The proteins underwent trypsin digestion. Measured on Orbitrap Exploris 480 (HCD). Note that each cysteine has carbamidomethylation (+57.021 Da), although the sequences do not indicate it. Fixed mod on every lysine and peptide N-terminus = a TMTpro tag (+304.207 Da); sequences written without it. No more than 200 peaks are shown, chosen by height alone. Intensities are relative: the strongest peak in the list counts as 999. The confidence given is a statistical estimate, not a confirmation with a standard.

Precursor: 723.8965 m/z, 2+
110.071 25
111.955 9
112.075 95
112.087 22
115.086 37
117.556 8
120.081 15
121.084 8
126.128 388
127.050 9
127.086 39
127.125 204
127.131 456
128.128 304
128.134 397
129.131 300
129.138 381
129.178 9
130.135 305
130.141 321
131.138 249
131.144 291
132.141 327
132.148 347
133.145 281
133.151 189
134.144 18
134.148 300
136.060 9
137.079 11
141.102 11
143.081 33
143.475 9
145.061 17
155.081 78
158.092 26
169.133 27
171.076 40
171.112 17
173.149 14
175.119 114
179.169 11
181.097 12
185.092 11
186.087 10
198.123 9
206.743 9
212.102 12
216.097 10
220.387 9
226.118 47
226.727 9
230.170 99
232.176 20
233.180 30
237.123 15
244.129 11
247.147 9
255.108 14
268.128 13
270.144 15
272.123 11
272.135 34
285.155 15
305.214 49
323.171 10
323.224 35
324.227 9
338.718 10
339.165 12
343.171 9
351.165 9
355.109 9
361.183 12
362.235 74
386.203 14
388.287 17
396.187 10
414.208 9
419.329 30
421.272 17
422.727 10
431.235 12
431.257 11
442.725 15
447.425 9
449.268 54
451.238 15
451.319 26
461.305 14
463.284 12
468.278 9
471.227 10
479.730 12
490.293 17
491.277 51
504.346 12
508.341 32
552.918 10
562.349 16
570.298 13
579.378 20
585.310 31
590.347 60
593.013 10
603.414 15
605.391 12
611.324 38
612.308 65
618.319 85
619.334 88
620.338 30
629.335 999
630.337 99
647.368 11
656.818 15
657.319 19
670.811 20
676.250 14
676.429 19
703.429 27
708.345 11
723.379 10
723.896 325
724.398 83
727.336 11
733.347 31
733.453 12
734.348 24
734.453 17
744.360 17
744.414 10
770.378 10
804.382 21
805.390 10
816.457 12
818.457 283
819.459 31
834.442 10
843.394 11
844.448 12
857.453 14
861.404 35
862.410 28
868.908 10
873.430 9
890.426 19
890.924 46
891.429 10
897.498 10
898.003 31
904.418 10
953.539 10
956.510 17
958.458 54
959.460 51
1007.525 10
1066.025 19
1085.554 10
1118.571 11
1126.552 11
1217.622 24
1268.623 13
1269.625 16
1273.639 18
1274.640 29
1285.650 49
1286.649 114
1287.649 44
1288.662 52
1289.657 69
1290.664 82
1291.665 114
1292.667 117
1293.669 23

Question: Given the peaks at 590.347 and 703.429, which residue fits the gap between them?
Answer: A residue mass of 113.084, that of leucine or isoleucine (L/I), matches the observed gap of 113.082.

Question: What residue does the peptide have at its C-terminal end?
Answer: That is arginine (R).

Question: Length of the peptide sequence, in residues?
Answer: Length: 11 residues.

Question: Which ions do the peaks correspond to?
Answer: 175.119 [y1], 431.235 [y4], 629.335 [y6], 744.360 [y7], 857.453 [y8], 956.510 [y9], 1085.554 [y10], 362.235 [b1], 491.277 [b2], 590.347 [b3], 703.429 [b4], 818.457 [b5], 158.092 [y1-NH3], 272.135 [y2-NH3], 343.171 [y3-NH3], 414.208 [y4-NH3], 611.324 [y6-H2O], 612.308 [y6-NH3], 727.336 [y7-NH3], 897.498 [b6-H2O], 463.284 [a2], 562.349 [a3], 723.896 [parent 2+], 115.086 [int AA-CO], 143.081 [int AA], 186.087 [int AN], 226.118 [int TAA-H2O], 244.129 [int TAA], 270.144 [int PTA], 112.087 [immonium R-NH3], 305.214 [whole tag], 126.128 [tag reporter], 127.125 [tag reporter], 127.131 [tag reporter], 128.128 [tag reporter], 128.134 [tag reporter], 129.131 [tag reporter], 129.138 [tag reporter], 130.135 [tag reporter], 130.141 [tag reporter], 131.138 [tag reporter], 131.144 [tag reporter], 132.141 [tag reporter], 132.148 [tag reporter], 133.145 [tag reporter], 133.151 [tag reporter], 134.144 [tag reporter], 134.148 [tag reporter], 630.337 [y6 M+1], 724.398 [parent 2+ M+1], 819.459 [b5 M+1]

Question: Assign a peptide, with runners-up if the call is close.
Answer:
  GEVLDPTAANR	99%

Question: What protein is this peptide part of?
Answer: RUS family member 1 (RUSF1, Q96GQ5), residues 303 to 313.

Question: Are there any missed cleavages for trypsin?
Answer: Missed sites: 0.